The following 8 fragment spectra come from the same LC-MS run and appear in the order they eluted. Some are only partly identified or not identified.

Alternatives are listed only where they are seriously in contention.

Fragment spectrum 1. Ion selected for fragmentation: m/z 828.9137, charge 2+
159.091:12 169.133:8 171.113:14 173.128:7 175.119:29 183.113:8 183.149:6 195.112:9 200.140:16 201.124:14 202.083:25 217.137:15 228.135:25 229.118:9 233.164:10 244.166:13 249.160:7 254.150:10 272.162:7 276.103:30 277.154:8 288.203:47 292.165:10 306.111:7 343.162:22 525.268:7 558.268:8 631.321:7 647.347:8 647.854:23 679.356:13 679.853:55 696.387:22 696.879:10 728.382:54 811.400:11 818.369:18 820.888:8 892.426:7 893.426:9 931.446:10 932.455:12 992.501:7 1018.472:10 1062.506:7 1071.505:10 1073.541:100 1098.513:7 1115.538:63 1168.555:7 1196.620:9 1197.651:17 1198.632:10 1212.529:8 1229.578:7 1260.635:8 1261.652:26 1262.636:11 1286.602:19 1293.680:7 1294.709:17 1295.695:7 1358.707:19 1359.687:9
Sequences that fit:
* SNPPPTAVWM(ox)VGDIR with an M+1 precursor: 0.55
* none of these: 0.45
Ions assigned:
159.091 12 imm(W)
169.133 8 ?
171.113 14 ?
173.128 7 ?
175.119 29 y(1)
183.113 8 ?
183.149 6 ?
195.112 9 ?
200.140 16 ?
201.124 14 ?
202.083 25 b(2)
217.137 15 ?
228.135 25 ?
229.118 9 ?
233.164 10 ?
244.166 13 ?
249.160 7 ?
254.150 10 ?
272.162 7 ?
276.103 30 ?
277.154 8 ?
288.203 47 y(2)
292.165 10 ?
306.111 7 ?
343.162 22 ?
525.268 7 ?
558.268 8 ?
631.321 7 ?
647.347 8 ?
647.854 23 ?
679.356 13 y(12)^2+
679.853 55 y(12)^2+ isotope
696.387 22 ?
696.879 10 ?
728.382 54 ?
811.400 11 ?
818.369 18 ?
820.888 8 ?
892.426 7 y(7)
893.426 9 y(7) isotope
931.446 10 ?
932.455 12 b(9)-H2O
992.501 7 ?
1018.472 10 ?
1062.506 7 ?
1071.505 10 ?
1073.541 100 ?
1098.513 7 ?
1115.538 63 ?
1168.555 7 ?
1196.620 9 ?
1197.651 17 ?
1198.632 10 ?
1212.529 8 ?
1229.578 7 ?
1260.635 8 y(11)
1261.652 26 ?
1262.636 11 ?
1286.602 19 ?
1293.680 7 ?
1294.709 17 ?
1295.695 7 ?
1358.707 19 ?
1359.687 9 ?

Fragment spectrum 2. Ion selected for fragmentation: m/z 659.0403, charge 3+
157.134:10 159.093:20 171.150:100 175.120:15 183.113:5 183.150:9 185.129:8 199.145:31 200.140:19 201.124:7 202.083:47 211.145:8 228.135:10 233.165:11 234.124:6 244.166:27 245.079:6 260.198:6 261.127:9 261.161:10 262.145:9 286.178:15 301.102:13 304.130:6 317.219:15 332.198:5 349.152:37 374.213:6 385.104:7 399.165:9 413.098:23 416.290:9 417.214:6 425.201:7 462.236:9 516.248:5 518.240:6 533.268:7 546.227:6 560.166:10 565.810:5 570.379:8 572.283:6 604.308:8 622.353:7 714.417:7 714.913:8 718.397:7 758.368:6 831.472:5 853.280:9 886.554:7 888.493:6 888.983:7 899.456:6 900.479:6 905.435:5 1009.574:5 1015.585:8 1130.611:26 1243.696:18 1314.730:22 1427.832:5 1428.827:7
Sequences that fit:
* VVSNFLALDENDKIVGIK with an M+1 precursor: 0.98
Theoretical neutral mass: 1973.0833 Da; Share of listed intensity explained: 44%; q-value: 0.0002; Order not fixed by the main ion series: N4-F5, E10-I14, I17-K18
Ions assigned:
157.134 10 ?
159.093 20 ?
171.150 100 a(2)
175.120 15 ?
183.113 5 ?
183.150 9 ?
185.129 8 ?
199.145 31 b(2)
200.140 19 ?
201.124 7 ?
202.083 47 ?
211.145 8 ?
228.135 10 ?
233.165 11 ?
234.124 6 ?
244.166 27 ?
245.079 6 ?
260.198 6 y(2)
261.127 9 ?
261.161 10 ?
262.145 9 ?
286.178 15 b(3)
301.102 13 ?
304.130 6 ?
317.219 15 y(3)
332.198 5 int FLA
349.152 37 int SNF
374.213 6 ?
385.104 7 ?
399.165 9 ?
413.098 23 ?
416.290 9 y(4)
417.214 6 ?
425.201 7 ?
462.236 9 int SNFL
516.248 5 ?
518.240 6 ?
533.268 7 ?
546.227 6 ?
560.166 10 ?
565.810 5 y(10)^2+
570.379 8 ?
572.283 6 ?
604.308 8 ?
622.353 7 y(11)^2+
714.417 7 y(13)^2+
714.913 8 y(13)^2+ isotope
718.397 7 ?
758.368 6 ?
831.472 5 ?
853.280 9 ?
886.554 7 ?
888.493 6 y(16)^2+
888.983 7 ?
899.456 6 ?
900.479 6 ?
905.435 5 ?
1009.574 5 ?
1015.585 8 y(9)
1130.611 26 y(10)
1243.696 18 y(11)
1314.730 22 y(12)
1427.832 5 y(13)
1428.827 7 y(13) isotope

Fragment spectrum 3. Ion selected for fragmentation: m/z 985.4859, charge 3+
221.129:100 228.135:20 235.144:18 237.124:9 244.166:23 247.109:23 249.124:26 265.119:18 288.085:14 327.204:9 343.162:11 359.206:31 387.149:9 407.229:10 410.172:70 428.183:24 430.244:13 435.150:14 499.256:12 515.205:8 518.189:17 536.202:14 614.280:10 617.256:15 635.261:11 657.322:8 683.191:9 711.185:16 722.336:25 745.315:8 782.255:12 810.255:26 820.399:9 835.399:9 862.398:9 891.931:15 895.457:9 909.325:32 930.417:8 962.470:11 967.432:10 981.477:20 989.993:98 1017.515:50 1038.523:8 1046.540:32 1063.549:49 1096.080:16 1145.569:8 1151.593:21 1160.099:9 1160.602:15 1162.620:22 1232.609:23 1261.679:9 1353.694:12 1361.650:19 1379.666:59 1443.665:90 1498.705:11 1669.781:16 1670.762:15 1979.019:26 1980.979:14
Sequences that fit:
* TFGDDVQVIPVLGNHESQPTNQFAPSR with an M+1 precursor: 0.99
Theoretical neutral mass: 2952.4366 Da; Share of listed intensity explained: 49%; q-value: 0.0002; Order not fixed by the main ion series: T1-F2, G3-D5, P10-V11, G13-N14, P19-F23, P25-R27
Ions assigned:
221.129 100 a(2)
228.135 20 int VQ
235.144 18 ?
237.124 9 ?
244.166 23 ?
247.109 23 ?
249.124 26 b(2)
265.119 18 ?
288.085 14 int GDD
327.204 9 int VQV
343.162 11 int DVQ
359.206 31 y(3)
387.149 9 ?
407.229 10 ?
410.172 70 ?
428.183 24 ?
430.244 13 y(4)
435.150 14 int FGDD
499.256 12 ?
515.205 8 ?
518.189 17 b(5)-H2O
536.202 14 b(5)
614.280 10 ?
617.256 15 b(6)-H2O
635.261 11 b(6)
657.322 8 ?
683.191 9 ?
711.185 16 ?
722.336 25 ?
745.315 8 b(7)-H2O
782.255 12 ?
810.255 26 ?
820.399 9 ?
835.399 9 y(15)^2+
862.398 9 b(8)
891.931 15 y(16)^2+
895.457 9 ?
909.325 32 ?
930.417 8 ?
962.470 11 ?
967.432 10 ?
981.477 20 y(18)-NH3^2+
989.993 98 y(18)^2+
1017.515 50 y(9)
1038.523 8 ?
1046.540 32 y(19)^2+
1063.549 49 ?
1096.080 16 y(20)^2+
1145.569 8 y(10)
1151.593 21 y(21)-NH3^2+
1160.099 9 y(21)^2+
1160.602 15 y(21)^2+ isotope
1162.620 22 ?
1232.609 23 y(11)
1261.679 9 ?
1353.694 12 ?
1361.650 19 y(12)
1379.666 59 ?
1443.665 90 ?
1498.705 11 y(13)
1669.781 16 y(15)
1670.762 15 ?
1979.019 26 ?
1980.979 14 ?

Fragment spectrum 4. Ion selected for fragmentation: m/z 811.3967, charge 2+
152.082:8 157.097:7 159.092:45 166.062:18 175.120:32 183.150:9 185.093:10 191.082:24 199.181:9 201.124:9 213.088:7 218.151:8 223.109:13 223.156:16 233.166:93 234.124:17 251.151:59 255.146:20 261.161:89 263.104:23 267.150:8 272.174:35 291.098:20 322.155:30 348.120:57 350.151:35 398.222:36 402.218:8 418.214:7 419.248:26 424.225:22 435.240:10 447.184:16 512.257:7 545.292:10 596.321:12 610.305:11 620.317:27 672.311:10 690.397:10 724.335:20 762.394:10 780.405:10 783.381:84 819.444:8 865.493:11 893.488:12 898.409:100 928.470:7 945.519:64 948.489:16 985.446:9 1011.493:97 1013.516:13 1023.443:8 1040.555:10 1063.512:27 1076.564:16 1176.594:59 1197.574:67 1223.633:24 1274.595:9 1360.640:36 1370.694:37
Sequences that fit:
* FLYWIDYGQYPR with an M+1 precursor: 0.99
Theoretical neutral mass: 1619.7773 Da; Share of listed intensity explained: 51%; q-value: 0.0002; Order not fixed by the main ion series: F1-L2, G8-Q9
Ions assigned:
152.082 8 ?
157.097 7 ?
159.092 45 imm(W)
166.062 18 ?
175.120 32 y(1)
183.150 9 ?
185.093 10 ?
191.082 24 ?
199.181 9 ?
201.124 9 ?
213.088 7 ?
218.151 8 ?
223.109 13 ?
223.156 16 ?
233.166 93 a(2)
234.124 17 ?
251.151 59 ?
255.146 20 y(2)-NH3
261.161 89 b(2)
263.104 23 ?
267.150 8 ?
272.174 35 y(2)
291.098 20 ?
322.155 30 int YW-CO
348.120 57 ?
350.151 35 int YW
398.222 36 ?
402.218 8 ?
418.214 7 y(3)-NH3
419.248 26 ?
424.225 22 b(3)
435.240 10 y(3)
447.184 16 ?
512.257 7 ?
545.292 10 ?
596.321 12 ?
610.305 11 b(4)
620.317 27 y(5)
672.311 10 y(10)-NH3^2+
690.397 10 ?
724.335 20 ?
762.394 10 ?
780.405 10 ?
783.381 84 y(6)
819.444 8 ?
865.493 11 ?
893.488 12 ?
898.409 100 y(7)
928.470 7 ?
945.519 64 ?
948.489 16 ?
985.446 9 ?
1011.493 97 y(8)
1013.516 13 ?
1023.443 8 ?
1040.555 10 ?
1063.512 27 ?
1076.564 16 ?
1176.594 59 ?
1197.574 67 y(9)
1223.633 24 ?
1274.595 9 ?
1360.640 36 y(10)
1370.694 37 ?

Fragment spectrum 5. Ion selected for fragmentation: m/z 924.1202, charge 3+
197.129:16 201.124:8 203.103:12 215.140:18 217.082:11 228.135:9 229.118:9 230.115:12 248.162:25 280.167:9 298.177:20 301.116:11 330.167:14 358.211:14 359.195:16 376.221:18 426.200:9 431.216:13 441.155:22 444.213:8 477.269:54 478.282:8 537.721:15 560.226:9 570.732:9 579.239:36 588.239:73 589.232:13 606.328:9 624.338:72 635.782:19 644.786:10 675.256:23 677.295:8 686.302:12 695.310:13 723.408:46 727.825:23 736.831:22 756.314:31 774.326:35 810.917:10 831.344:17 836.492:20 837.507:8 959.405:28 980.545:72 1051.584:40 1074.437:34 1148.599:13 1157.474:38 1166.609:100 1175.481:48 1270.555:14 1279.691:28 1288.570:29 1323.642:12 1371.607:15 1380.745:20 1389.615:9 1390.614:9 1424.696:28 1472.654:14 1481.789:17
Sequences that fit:
* DGMHFSVGQDTLTTIDAGSLVFTQTK with an M+1 precursor: 0.99
Theoretical neutral mass: 2768.3327 Da; Share of listed intensity explained: 87%; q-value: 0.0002; Order not fixed by the main ion series: D1-H4, F5-S6, G18-S19, T25-K26
Ions assigned:
197.129 16 int TL-H2O
201.124 8 int SL
203.103 12 int TT
215.140 18 int TL
217.082 11 int DT
228.135 9 ?
229.118 9 int ID
230.115 12 int TQ
248.162 25 y(2)
280.167 9 ?
298.177 20 ?
301.116 11 int GQD
330.167 14 int DTL
358.211 14 y(3)-H2O
359.195 16 y(3)-NH3
376.221 18 y(3)
426.200 9 ?
431.216 13 int DTLT
441.155 22 b(4)
444.213 8 ?
477.269 54 y(4)
478.282 8 ?
537.721 15 b(10)^2+
560.226 9 ?
570.732 9 ?
579.239 36 b(11)-H2O^2+
588.239 73 b(11)^2+
589.232 13 ?
606.328 9 y(5)-H2O
624.338 72 y(5)
635.782 19 b(12)-H2O^2+
644.786 10 b(12)^2+
675.256 23 b(6)
677.295 8 ?
686.302 12 b(13)-H2O^2+
695.310 13 b(13)^2+
723.408 46 y(6)
727.825 23 ?
736.831 22 b(14)-H2O^2+
756.314 31 b(7)-H2O
774.326 35 b(7)
810.917 10 ?
831.344 17 b(8)
836.492 20 y(7)
837.507 8 ?
959.405 28 b(9)
980.545 72 y(9)
1051.584 40 y(10)
1074.437 34 b(10)
1148.599 13 y(11)-H2O
1157.474 38 b(11)-H2O
1166.609 100 y(11)
1175.481 48 b(11)
1270.555 14 b(12)-H2O
1279.691 28 y(12)
1288.570 29 b(12)
1323.642 12 ?
1371.607 15 b(13)-H2O
1380.745 20 y(13)
1389.615 9 b(13)
1390.614 9 b(13) isotope
1424.696 28 ?
1472.654 14 b(14)-H2O
1481.789 17 y(14)

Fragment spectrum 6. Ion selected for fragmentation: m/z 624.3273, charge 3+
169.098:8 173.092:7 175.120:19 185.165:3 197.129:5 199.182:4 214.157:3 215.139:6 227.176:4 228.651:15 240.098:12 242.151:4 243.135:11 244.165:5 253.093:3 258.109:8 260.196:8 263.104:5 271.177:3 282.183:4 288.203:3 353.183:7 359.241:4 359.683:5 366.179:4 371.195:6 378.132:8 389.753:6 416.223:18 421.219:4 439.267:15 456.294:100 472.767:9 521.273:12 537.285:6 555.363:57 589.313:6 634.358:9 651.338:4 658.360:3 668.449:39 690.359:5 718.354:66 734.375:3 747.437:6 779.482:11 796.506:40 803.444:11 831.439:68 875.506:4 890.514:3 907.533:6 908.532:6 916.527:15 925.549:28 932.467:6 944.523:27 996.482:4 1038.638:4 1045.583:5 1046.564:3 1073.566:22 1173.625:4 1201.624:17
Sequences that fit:
* (ac)-LLDHILQPTM(ox)FEDIK: 0.30
* none of these: 0.70
Ions assigned:
169.098 8 ?
173.092 7 ?
175.120 19 ?
185.165 3 ?
197.129 5 ?
199.182 4 ?
214.157 3 ?
215.139 6 ?
227.176 4 ?
228.651 15 ?
240.098 12 ?
242.151 4 ?
243.135 11 ?
244.165 5 ?
253.093 3 ?
258.109 8 ?
260.196 8 y(2)
263.104 5 ?
271.177 3 ?
282.183 4 ?
288.203 3 ?
353.183 7 ?
359.241 4 ?
359.683 5 ?
366.179 4 ?
371.195 6 ?
378.132 8 ?
389.753 6 ?
416.223 18 ?
421.219 4 ?
439.267 15 ?
456.294 100 ?
472.767 9 ?
521.273 12 b(4)
537.285 6 ?
555.363 57 ?
589.313 6 ?
634.358 9 b(5)
651.338 4 y(5)
658.360 3 ?
668.449 39 ?
690.359 5 ?
718.354 66 ?
734.375 3 y(6)-CH4SO
747.437 6 b(6)
779.482 11 ?
796.506 40 ?
803.444 11 ?
831.439 68 ?
875.506 4 b(7)
890.514 3 ?
907.533 6 ?
908.532 6 ?
916.527 15 ?
925.549 28 ?
932.467 6 ?
944.523 27 ?
996.482 4 y(8)
1038.638 4 ?
1045.583 5 ?
1046.564 3 ?
1073.566 22 ?
1173.625 4 y(10)-CH4SO
1201.624 17 ?

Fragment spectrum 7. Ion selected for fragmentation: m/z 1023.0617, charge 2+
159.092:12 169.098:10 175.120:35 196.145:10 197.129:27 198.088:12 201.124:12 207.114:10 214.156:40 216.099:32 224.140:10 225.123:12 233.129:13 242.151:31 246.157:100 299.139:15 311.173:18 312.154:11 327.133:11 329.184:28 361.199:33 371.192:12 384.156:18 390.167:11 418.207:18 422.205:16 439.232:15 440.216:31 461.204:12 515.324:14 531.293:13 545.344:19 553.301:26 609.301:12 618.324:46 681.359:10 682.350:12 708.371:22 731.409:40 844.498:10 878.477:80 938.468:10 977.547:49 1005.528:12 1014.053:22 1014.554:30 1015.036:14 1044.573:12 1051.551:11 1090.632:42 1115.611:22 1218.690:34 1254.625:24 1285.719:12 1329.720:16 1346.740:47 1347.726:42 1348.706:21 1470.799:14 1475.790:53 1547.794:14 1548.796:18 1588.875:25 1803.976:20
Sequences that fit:
* QLSQLEQQLVFLSLGN(deam)AR: 0.99
Theoretical neutral mass: 2044.0953 Da; Precursor error: +6.6 ppm; Share of listed intensity explained: 68%; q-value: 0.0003; Order not fixed by the main ion series: Q1-L2, G15-N16
Ions assigned:
159.092 12 ?
169.098 10 ?
175.120 35 y(1)
196.145 10 ?
197.129 27 ?
198.088 12 int SQ-H2O
201.124 12 int LS
207.114 10 ?
214.156 40 a(2)
216.099 32 int SQ
224.140 10 b(2)-H2O
225.123 12 b(2)-NH3
233.129 13 ?
242.151 31 b(2)
246.157 100 y(2)
299.139 15 ?
311.173 18 b(3)-H2O
312.154 11 b(3)-NH3
327.133 11 ?
329.184 28 b(3)
361.199 33 ?
371.192 12 int QLE
384.156 18 ?
390.167 11 ?
418.207 18 y(4)
422.205 16 ?
439.232 15 b(4)-H2O
440.216 31 b(4)-NH3
461.204 12 ?
515.324 14 ?
531.293 13 y(5)
545.344 19 ?
553.301 26 b(5)-NH3
609.301 12 ?
618.324 46 y(6)
681.359 10 b(6)-H2O
682.350 12 b(6)-NH3
708.371 22 ?
731.409 40 y(7)
844.498 10 ?
878.477 80 y(8)
938.468 10 b(8)-NH3
977.547 49 y(9)
1005.528 12 ?
1014.053 22 prec-H2O^2+
1014.554 30 prec-NH3^2+
1015.036 14 ?
1044.573 12 ?
1051.551 11 b(9)-NH3
1090.632 42 y(10)
1115.611 22 ?
1218.690 34 y(11)
1254.625 24 ?
1285.719 12 ?
1329.720 16 y(12)-NH3
1346.740 47 y(12)
1347.726 42 ?
1348.706 21 ?
1470.799 14 ?
1475.790 53 y(13)
1547.794 14 ?
1548.796 18 ?
1588.875 25 y(14)
1803.976 20 y(16)

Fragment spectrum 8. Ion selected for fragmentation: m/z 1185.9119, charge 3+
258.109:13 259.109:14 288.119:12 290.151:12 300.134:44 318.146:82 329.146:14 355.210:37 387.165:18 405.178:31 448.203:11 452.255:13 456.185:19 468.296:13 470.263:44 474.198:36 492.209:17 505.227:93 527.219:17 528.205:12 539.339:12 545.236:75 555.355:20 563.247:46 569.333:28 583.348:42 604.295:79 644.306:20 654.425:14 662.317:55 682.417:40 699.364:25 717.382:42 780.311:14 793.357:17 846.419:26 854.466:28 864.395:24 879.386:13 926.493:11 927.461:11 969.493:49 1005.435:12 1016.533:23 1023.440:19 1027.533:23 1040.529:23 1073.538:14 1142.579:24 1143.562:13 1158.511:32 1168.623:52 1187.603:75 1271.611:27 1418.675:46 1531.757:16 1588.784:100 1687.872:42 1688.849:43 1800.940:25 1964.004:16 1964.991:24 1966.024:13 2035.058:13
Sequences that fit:
* (ac)-FQSSAVMALQEASEAYLVGLFEDTNLC(cam)AIHAK: 0.90
Theoretical neutral mass: 3554.7062 Da; Precursor error: +2.2 ppm; Share of listed intensity explained: 51%; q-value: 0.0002; Order not fixed by the main ion series: F1-Q2, L9-E14, N25-L26, H30-K32
Ions assigned:
258.109 13 int QE
259.109 14 ?
288.119 12 int EAS
290.151 12 a(2)
300.134 44 b(2)-H2O
318.146 82 b(2)
329.146 14 int QEA
355.210 37 y(3)
387.165 18 b(3)-H2O
405.178 31 b(3)
448.203 11 ?
452.255 13 ?
456.185 19 ?
468.296 13 y(4)
470.263 44 ?
474.198 36 b(4)-H2O
492.209 17 b(4)
505.227 93 ?
527.219 17 ?
528.205 12 ?
539.339 12 y(5)
545.236 75 b(5)-H2O
555.355 20 ?
563.247 46 b(5)
569.333 28 ?
583.348 42 ?
604.295 79 ?
644.306 20 b(6)-H2O
654.425 14 ?
662.317 55 b(6)
682.417 40 ?
699.364 25 y(6)
717.382 42 ?
780.311 14 ?
793.357 17 b(7)
846.419 26 ?
854.466 28 ?
864.395 24 b(8)
879.386 13 ?
926.493 11 y(8)
927.461 11 ?
969.493 49 ?
1005.435 12 ?
1016.533 23 ?
1023.440 19 ?
1027.533 23 y(9)
1040.529 23 ?
1073.538 14 y(19)-H2O^2+
1142.579 24 y(10)
1143.562 13 ?
1158.511 32 ?
1168.623 52 ?
1187.603 75 ?
1271.611 27 y(11)
1418.675 46 y(12)
1531.757 16 y(13)
1588.784 100 y(14)
1687.872 42 y(15)
1688.849 43 ?
1800.940 25 y(16)
1964.004 16 y(17)
1964.991 24 y(17) isotope
1966.024 13 ?
2035.058 13 y(18)

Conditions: Species sampled: Bombyx mori. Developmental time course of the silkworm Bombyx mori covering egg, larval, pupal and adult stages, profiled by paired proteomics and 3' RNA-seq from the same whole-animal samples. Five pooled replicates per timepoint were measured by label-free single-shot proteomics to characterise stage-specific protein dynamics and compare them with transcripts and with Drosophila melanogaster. Sample details: material: whole animal; time: pupa, day 3 post-pupation; stage: pupa. Protease: trypsin. How were the spectra acquired? On Orbitrap Exploris 480, using HCD.